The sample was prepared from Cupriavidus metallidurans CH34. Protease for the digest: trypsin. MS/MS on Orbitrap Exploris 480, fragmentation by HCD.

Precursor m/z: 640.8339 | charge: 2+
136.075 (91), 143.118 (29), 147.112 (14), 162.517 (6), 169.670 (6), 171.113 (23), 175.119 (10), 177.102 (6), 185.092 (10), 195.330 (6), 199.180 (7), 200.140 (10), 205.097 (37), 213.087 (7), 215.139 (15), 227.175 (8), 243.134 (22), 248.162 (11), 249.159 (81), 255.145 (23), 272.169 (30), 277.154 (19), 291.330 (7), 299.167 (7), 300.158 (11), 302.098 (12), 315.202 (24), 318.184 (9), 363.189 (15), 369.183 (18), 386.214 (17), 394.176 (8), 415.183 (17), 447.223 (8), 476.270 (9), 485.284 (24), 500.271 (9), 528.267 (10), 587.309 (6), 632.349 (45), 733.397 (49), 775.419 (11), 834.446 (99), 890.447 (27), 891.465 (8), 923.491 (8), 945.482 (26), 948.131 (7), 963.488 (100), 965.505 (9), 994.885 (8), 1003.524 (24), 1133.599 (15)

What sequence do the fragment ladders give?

The precursor at m/z 640.8339, charge 2+, has a neutral mass of 1279.653 Da.

Series: y; read from: C-terminus; start: water plus a proton (19.018):
y1 175.119: +156.101 = R
y2 272.169: +97.050 = P
y3 386.214: +114.045 = N
y4 485.284: +99.070 = V
y5 632.349: +147.065 = F
y6 733.397: +101.048 = T
y7 834.446: +101.049 = T
y8 963.488: +129.042 = E
y10 1133.599: +170.111 = a gap that fits A + V, or G + L/I (order open)
Spacing between the final y ion and MH+: 147.06 = F

From a start of one proton (1.007), the b ions read from the N-terminal end:
b2 205.097: +204.090 = a gap that fits F + G (order open)
b3 318.184: +113.087 = L/I
b4 447.223: +129.039 = E

From b 205.097, y 1133.599 and the neutral mass: 57.03 = G

The peptide assignment is FGIETTFVNPR, for which the calculated mass is 1279.656 Da. Telling L from I takes more than these masses.

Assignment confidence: 0.99
Annotation: y8+ = 963.49 | y7+ = 834.45 | y6+ = 733.40 | y5+ = 632.35 | b2+ = 205.10 | y2+ = 272.17 | int(GI-CO) = 143.12 | y8-H2O+ = 945.48 | y4+ = 485.28 | y2-NH3+ = 255.15 | int(GI) = 171.11 | int(IE) = 243.13 | y3-NH3+ = 369.18 | y3+ = 386.21 | int(IE-CO) = 215.14 | y10+ = 1133.60 | int(GIE) = 300.16 | y1+ = 175.12 | b3+ = 318.18 | b4+ = 447.22 | a2+ = 177.10